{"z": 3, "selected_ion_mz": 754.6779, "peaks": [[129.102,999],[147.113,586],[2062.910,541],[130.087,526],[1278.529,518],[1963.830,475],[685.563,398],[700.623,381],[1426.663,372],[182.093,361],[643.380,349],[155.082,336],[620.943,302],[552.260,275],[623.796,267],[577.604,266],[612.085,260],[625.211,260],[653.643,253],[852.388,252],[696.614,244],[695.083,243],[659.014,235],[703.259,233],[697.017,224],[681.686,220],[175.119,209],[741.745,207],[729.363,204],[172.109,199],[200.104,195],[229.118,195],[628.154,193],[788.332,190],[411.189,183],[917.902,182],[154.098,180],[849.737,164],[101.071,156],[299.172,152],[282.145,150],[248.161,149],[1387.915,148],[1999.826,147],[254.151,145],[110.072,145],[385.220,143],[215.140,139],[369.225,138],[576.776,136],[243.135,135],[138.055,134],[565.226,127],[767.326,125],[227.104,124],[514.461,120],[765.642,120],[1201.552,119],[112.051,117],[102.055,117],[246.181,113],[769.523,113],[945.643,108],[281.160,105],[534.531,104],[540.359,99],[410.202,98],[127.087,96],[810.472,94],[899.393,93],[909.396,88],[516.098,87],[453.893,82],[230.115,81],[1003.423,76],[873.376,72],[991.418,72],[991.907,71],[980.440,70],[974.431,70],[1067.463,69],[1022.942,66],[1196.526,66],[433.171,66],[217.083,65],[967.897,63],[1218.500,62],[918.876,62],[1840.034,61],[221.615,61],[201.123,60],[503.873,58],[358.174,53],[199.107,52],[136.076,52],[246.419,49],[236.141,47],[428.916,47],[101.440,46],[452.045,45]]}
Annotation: 147.113 -> y1, 246.181 -> y2, 980.440 -> y9, 1196.526 -> y11, 788.332 -> y14++, 852.388 -> y15++, 917.902 -> y16++, 1963.830 -> y17, 2062.910 -> y18, 1067.463 -> y19++, 200.104 -> b2, 299.172 -> b3, 129.102 -> y1-H2O, 130.087 -> y1-NH3, 909.396 -> y16-NH3++, 1022.942 -> y18-H2O++, 182.093 -> b2-H2O, 281.160 -> b3-H2O, 282.145 -> b3-NH3, 410.202 -> b4-H2O, 411.189 -> b4-NH3, 1999.826 -> b18-NH3, 101.071 -> a1, 172.109 -> a2, 102.055 -> E immonium
Peptide matches: {"QAVEMKNDKSEEEQSSSSVK + a sodium ion in place of a proton (+21.982 Da) (site open)": "good, 90%"}
Protein match: Heterogeneous nuclear ribonucleoproteins C1/C2 (HNRNPC, P07910) | Observed mass: 2261.012 Da

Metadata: Species: Homo sapiens. The study maps chromatin-bound STAG1 (SA1) interaction partners in HCT116 cells with and without acute auxin-induced RAD21 (cohesin) degradation. SA1 immunoprecipitations from untreated, auxin-treated, control siRNA and SA1 siRNA cells, plus IgG mock pulldowns, were compared by label-free quantification in three biological replicates. The protease here was trypsin. For these measurements the instrument was Q Exactive. Fragment peaks have been charge-reduced to 1+ wherever their charge could be determined.